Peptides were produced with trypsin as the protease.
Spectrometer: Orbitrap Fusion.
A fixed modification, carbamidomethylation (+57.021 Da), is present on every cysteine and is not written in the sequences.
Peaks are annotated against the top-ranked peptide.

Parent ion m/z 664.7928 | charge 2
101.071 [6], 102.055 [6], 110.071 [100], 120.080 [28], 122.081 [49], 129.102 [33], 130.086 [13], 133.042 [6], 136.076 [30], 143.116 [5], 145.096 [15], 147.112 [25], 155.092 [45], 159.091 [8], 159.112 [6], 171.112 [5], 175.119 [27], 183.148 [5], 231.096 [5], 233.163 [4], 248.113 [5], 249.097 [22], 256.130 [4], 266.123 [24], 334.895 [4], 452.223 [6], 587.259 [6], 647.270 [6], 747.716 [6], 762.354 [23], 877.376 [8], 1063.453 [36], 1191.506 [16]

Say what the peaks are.
  175.119 y1
  452.223 y3
  762.354 y5
  1063.453 y7
  1191.506 y8
  266.123 b2
  877.376 b6
  587.259 y8-H2O²⁺
  248.113 b2-H2O
  249.097 b2-NH3
  101.071 Imm-Q
  110.071 Imm-H
  120.080 Imm-F
  136.076 Imm-Y
  159.091 Imm-W

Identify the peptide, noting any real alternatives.
HQWDYFYNR - 0.99